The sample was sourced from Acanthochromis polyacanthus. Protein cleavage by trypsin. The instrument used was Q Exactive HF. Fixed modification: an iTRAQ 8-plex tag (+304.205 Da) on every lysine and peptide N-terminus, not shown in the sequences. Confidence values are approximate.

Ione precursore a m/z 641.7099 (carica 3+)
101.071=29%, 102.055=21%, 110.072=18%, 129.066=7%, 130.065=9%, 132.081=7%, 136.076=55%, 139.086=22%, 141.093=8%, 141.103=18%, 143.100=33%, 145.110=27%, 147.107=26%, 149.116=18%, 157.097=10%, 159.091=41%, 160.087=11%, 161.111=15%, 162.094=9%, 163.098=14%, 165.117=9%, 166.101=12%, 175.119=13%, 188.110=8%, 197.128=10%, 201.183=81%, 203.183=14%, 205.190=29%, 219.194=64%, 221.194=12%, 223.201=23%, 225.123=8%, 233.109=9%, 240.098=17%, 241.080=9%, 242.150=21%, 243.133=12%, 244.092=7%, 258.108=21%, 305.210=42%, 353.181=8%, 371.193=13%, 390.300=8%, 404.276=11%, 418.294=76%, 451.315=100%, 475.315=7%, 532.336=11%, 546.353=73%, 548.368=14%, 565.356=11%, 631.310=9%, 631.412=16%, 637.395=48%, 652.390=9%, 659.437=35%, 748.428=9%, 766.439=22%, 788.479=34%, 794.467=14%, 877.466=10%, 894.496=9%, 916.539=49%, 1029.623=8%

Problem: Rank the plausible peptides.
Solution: IQLEQLQEWK (99%)

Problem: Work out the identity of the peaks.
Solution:
imm(Q)	101.07
imm(E)	102.06
imm(W)	159.09
cleaved tag	305.21
internal QLE-H2O	353.18
internal QLE	371.19
a1	390.30
b1	418.29
y1	451.32
b2	546.35
y2	637.40
b3	659.44
y3-H2O	748.43
y3	766.44
b4	788.48
y4-NH3	877.47
y4	894.50
b5	916.54
b6	1029.62

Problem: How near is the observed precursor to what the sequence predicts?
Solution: Error in ppm: -0.4 (calculated m/z 641.7102).

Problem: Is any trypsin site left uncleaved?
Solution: No missed cleavages.

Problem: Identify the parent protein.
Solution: Dynactin subunit 1 (A0A3Q1G6G9), residues 249 to 258; it is shared, with other genes numbering 8.